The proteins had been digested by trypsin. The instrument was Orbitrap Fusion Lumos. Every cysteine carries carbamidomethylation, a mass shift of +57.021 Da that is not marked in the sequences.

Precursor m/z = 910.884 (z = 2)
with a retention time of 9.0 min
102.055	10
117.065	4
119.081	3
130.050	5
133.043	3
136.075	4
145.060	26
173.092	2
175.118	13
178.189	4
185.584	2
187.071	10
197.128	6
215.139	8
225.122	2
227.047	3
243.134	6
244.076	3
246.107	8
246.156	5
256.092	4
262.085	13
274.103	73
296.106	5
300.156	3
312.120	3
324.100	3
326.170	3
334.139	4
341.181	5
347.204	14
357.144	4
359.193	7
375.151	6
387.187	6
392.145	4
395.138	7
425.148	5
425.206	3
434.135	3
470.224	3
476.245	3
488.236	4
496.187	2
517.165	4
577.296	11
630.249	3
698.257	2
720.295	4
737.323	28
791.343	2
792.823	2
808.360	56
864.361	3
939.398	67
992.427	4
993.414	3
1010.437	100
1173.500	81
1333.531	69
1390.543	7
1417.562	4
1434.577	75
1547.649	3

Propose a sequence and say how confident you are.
{"SGEITCYAMACTETAR": 0.99}

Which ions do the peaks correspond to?
175.118,y1
246.156,y2
347.204,y3
476.245,y4
577.296,y5
737.323,y6
808.360,y7
939.398,y8
1010.437,y9
1173.500,y10
1333.531,y11
1434.577,y12
1547.649,y13
145.060,b2
274.103,b3
387.187,b4
488.236,b5
720.295,y6-NH3
992.427,y9-H2O
993.414,y9-NH3
1417.562,y12-NH3
256.092,b3-H2O
470.224,b5-H2O
630.249,b6-H2O
864.361,b8-H2O
117.065,a2
246.107,a3
359.193,a4
173.092,internal-TA
187.071,internal-GE
197.128,internal-IT-H2O
215.139,internal-IT
225.122,internal-EI-H2O
243.134,internal-EI
244.076,internal-TC-H2O
262.085,internal-TC
296.106,internal-CY-CO
300.156,internal-GEI
324.100,internal-CY
395.138,internal-CYA
425.148,internal-TCY
496.187,internal-TCYA
102.055,imm(E)
133.043,imm(C(cam))
136.075,imm(Y)